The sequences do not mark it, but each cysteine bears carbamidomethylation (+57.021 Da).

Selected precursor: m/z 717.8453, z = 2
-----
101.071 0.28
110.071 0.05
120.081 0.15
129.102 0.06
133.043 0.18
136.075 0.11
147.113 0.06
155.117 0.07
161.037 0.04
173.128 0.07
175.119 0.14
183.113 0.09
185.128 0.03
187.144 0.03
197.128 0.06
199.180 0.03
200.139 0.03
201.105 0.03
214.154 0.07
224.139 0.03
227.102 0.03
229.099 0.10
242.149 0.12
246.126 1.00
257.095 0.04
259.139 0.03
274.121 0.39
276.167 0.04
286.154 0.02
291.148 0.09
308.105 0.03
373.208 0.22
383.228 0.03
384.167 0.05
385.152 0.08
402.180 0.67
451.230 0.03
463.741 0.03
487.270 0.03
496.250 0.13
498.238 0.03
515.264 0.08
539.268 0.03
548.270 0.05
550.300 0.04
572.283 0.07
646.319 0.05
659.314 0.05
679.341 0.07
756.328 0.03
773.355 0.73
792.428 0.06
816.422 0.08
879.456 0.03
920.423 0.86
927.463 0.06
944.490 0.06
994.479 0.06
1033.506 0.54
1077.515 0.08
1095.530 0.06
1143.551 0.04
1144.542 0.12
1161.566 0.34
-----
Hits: {"CLQLFGGYGYTR": "99%"}
Modifications: only the fixed ones
Molecular formula: C65H95N17O18S
Precursor error: -0.1 ppm
Observed mass: 1433.676 Da
Residues the ladder does not order: C1-L2, G9-Y10
Assignments:
246.126	a2
920.423	y8
773.355	y7
402.180	b3
1033.506	y9
274.121	b2
1161.566	y10
101.071	imm(Q)
133.043	a1
120.081	imm(F)
175.119	y1
496.250	y4
1144.542	y10-NH3
242.149	internal LQ
136.075	imm(Y)
515.264	b4
385.152	b3-NH3
572.283	y10-H2O 2+
214.154	internal LQ-CO
659.314	y5
384.167	b3-H2O
276.167	y2
1143.551	y10-H2O
756.328	y7-NH3
487.270	a4
259.139	y2-NH3
498.238	b4-NH3
Likely also present: LAEHVELSDTIQVACLPEK, 3+, precursor 718.04. Ions: y1 147.113, b2 185.128, y3 373.208, b4 451.230, b5 550.300, y5 646.319, b6 679.341, b7 792.428, y7 816.422, b8 879.456, y8 944.490, b9 994.479, b10 1095.530

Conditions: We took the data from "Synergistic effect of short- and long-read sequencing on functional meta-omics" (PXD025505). The study compares short-read, long-read and hybrid metagenomic assemblies for gene and protein prediction. For one human fecal sample from a healthy volunteer, metatranscriptomic and metaproteomic data were used to check the metagenome-based protein predictions. The single metaproteomic run is searched against the predicted protein databases. Conditions of this sample: organism: human gut metagenome; material: feces; clinical group: healthy; extract: protein fraction from sequential DNA/RNA/protein extraction, in-gel tryptic digest. Protein digestion was performed with trypsin. Mass spectrometer used: Q Exactive HF.